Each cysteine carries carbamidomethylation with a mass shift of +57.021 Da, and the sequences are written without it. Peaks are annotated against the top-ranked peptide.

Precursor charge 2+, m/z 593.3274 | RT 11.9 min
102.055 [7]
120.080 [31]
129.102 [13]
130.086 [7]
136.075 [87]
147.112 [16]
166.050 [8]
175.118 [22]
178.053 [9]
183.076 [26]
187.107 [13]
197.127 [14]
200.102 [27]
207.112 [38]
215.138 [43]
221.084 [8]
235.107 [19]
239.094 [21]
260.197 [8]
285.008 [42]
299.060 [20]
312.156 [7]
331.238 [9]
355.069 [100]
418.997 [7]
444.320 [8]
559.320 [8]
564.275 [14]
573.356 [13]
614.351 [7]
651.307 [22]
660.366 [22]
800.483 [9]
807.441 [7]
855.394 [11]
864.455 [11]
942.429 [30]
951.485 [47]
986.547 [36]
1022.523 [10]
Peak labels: y1+ +K at 147.112; y2+ +L at 260.197; y3+ +A at 331.238; y4+ +I at 444.320; y5+ +E at 573.356; y7+ +NI at 800.483; y9+ +GE at 986.547; b2+ +AQ at 200.102; y1-H2O+ at 129.102; y1-NH3+ at 130.086; b2-NH3+ at 183.076; b10-NH3+ at 1022.523; imm E at 102.055
Sequence: AQGENIEIALK, 99%
Theoretical neutral mass: 1184.6401 Da; Mass error: +0.1 ppm; Share of listed intensity explained: 22%; Cleavages seen: 7 of 10; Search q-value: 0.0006; Neutral mass: 1184.640 Da; Stretches of unproven order: A1-Q2, G3-E4, N5-I6
Another precursor seems to contribute: YASGFTEVVGR [z=2] - y1+ at 175.118; b2+ at 235.107; y5+ at 559.320; y6+ at 660.366; y8+ at 864.455; y9+ at 951.485

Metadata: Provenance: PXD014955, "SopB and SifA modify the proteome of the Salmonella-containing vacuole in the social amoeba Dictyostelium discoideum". Species listed for the study: Dictyostelium discoideum and Salmonella enterica subsp. enterica serovar Typhimurium str. 14028S. Experimental condition: fraction: gel slice 1. Digestion: trypsin. Spectra were acquired by HCD fragmentation; the instrument was Q Exactive.